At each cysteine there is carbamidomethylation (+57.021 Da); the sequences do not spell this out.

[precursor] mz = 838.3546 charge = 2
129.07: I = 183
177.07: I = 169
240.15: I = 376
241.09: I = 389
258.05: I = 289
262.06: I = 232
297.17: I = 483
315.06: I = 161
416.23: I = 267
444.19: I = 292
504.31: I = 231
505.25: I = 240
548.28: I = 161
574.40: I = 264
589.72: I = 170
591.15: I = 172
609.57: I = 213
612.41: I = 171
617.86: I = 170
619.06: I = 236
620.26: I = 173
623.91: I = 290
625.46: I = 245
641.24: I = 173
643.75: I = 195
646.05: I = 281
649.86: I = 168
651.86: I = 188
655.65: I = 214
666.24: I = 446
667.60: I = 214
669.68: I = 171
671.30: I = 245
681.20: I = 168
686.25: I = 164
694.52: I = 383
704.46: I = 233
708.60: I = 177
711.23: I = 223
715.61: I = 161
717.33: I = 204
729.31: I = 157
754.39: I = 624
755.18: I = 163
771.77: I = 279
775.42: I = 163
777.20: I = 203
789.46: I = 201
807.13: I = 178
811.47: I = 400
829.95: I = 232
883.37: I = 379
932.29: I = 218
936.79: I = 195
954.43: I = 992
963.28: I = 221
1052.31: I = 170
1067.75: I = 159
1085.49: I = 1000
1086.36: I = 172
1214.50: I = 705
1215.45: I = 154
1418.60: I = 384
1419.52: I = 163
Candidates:
1) EQGFEMAESYGNASR [99%]
PTMs: none
Chemical formula: C69H102N20O27S
Calculated monoisotopic mass: 1674.6944 Da
Error: +0.1 ppm
Matched intensity: 43%
Bond coverage: 9 of 14
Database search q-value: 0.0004
Measured neutral mass: 1674.695 Da
Matched peaks:
240.15	b2-18
241.09	b2-17
258.05	b2
262.06	y2
297.17	b3-18
315.06	b3
444.19	b4-18
504.31	y5
591.15	b5
681.20	y12(2+)
754.39	y7
883.37	y8
954.43	y9
1085.49	y10
1086.36	y10 M+1
1214.50	y11
1215.45	y11 M+1
1418.60	y13
1419.52	y13 M+1

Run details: Digest: trypsin. How were the spectra acquired? On Orbitrap Fusion, using HCD. Expect fragment mass errors of up to 0.5 m/z.